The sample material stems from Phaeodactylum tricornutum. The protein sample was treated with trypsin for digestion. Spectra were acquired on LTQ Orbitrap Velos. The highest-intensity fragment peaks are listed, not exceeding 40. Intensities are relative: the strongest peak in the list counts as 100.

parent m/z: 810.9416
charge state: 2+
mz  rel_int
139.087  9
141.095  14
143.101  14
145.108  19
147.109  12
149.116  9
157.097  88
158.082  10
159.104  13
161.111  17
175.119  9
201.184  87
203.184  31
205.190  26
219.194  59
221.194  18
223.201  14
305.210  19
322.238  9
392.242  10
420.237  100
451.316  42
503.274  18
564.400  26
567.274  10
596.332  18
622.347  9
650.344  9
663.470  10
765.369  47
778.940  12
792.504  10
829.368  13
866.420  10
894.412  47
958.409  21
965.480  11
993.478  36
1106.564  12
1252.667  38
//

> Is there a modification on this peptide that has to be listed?
Yes. Modification(s): an iTRAQ 8-plex tag on the N-terminus, oxidation on M2 and an iTRAQ 8-plex tag on K8.

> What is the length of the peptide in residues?
Its length is 8 residues.

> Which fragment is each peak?
451.316 y1; 564.400 y2; 663.470 y3; 792.504 y4; 420.237 b1; 567.274 b2; 829.368 b4; 958.409 b5; 503.274 b2-CH4SO; 650.344 b3-CH4SO; 765.369 b4-CH4SO; 894.412 b5-CH4SO; 993.478 b6-CH4SO; 1106.564 b7-CH4SO; 392.242 a1; 778.940 p-CH4SO(2+); 305.210 cleaved tag

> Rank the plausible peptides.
{"(itraq8)-DM(ox)FDEVLK(itraq8)": "99%"}

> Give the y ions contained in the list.
y1, y2, y3 and y4.

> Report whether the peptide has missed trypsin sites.
No missed cleavages.

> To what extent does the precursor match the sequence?
The error is -0.2 ppm relative to the theoretical m/z of 810.9418.

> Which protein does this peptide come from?
Biotin carboxylase (ACC2, B7GEB5), residues 1988 to 1995.